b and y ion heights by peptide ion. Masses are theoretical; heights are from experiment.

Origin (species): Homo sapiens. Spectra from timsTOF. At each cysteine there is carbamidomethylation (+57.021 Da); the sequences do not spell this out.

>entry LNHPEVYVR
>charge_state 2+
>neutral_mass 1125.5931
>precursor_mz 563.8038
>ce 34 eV
peak_mz  Relative intensity  assignment
365.193  349  b3
536.319  488  y4
665.362  321  y5
762.414  999  y6
853.420  195  b7
899.473  112  y7
//

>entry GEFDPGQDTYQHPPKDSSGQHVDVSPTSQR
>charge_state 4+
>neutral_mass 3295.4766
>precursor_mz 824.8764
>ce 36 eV
peak_mz  Relative intensity  assignment
334.140  732  b3
603.241  370  b6
675.342  336  y6
688.281  853  b12 2+
731.299  801  b7
774.410  456  y7
889.437  921  y8
961.472  525  y18 2+
1030.001  999  y19 2+
1110.438  77  b10
1175.562  155  y21 2+
//

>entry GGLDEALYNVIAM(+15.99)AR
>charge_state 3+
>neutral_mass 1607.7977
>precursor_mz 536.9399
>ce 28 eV
peak_mz  Relative intensity  assignment
228.134  619  b3
343.161  591  b4
633.829  352  y11 2+
656.325  373  b7
691.343  999  y12 2+
747.885  689  y13 2+
//

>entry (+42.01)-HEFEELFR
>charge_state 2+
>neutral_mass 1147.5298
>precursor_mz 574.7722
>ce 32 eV
peak_mz  Relative intensity  assignment
322.187  999  y2
435.271  765  y3
564.314  843  y4
585.230  830  b4
693.357  818  y5
974.425  298  b7
//

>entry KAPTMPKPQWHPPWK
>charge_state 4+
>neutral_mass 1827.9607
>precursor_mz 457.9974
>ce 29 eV
peak_mz  Relative intensity  assignment
333.192  432  y2
398.240  713  b4
430.245  485  y3
527.298  543  y4
529.280  245  b5
538.277  427  y8 2+
626.333  327  b6
650.851  999  y10 2+
651.842  467  b11 2+
664.357  263  y5
716.371  315  y11 2+
850.436  847  y6
1075.547  117  y8
//

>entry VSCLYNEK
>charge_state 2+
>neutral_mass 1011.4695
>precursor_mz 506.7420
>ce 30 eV
peak_mz  Relative intensity  assignment
276.155  621  y2
390.198  563  y3
553.262  999  y4
666.346  500  y5
826.376  668  y6
913.408  430  y7
//

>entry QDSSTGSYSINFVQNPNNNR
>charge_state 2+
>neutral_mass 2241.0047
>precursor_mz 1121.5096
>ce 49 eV
peak_mz  Relative intensity  assignment
519.205  322  b5
614.300  999  y5
728.343  144  y6
856.402  390  y7
955.470  68  y8
1026.438  349  b10
1102.539  513  y9
1216.582  171  y10
1416.698  349  y12
//

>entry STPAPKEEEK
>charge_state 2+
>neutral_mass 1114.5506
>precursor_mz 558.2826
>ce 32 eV
peak_mz  Relative intensity  assignment
276.155  254  y2
405.198  383  y3
454.230  999  b5
534.241  383  y4
582.325  124  b6
662.336  652  y5
711.367  207  b7
840.410  357  b8
969.452  414  b9
//

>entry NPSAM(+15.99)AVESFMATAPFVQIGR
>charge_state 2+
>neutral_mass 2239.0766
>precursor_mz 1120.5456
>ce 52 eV
peak_mz  Relative intensity  assignment
345.224  662  y3
370.172  455  b4
473.283  254  y4
517.208  248  b5
572.352  396  y5
588.245  254  b6
687.313  538  b7
816.356  284  b8
816.473  999  y7
887.510  266  y8
903.388  242  b9
1059.595  124  y10
1190.635  845  y11
1353.581  313  b13
//

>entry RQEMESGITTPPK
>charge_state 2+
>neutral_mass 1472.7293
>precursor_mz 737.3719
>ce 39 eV
peak_mz  Relative intensity  assignment
244.166  592  y2
341.218  999  y3
442.266  335  y4
543.314  309  y5
545.250  355  b4
674.293  361  b5
761.325  118  b6
818.346  309  b7
929.494  66  y9
931.430  532  b8
1060.534  322  y10
1133.526  565  b10
//

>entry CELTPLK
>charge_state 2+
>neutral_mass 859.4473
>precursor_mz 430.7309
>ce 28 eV
peak_mz  Relative intensity  assignment
357.250  586  y3
403.165  766  b3
458.297  801  y4
504.212  999  b4
571.381  689  y5
601.265  723  b5
700.424  267  y6
714.349  439  b6
//

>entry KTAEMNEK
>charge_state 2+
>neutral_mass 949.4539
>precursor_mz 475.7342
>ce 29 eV
peak_mz  Relative intensity  assignment
276.155  579  y2
390.198  999  y3
521.239  567  y4
561.270  321  b5
650.281  259  y5
721.319  284  y6
804.356  290  b7
822.366  512  y7
//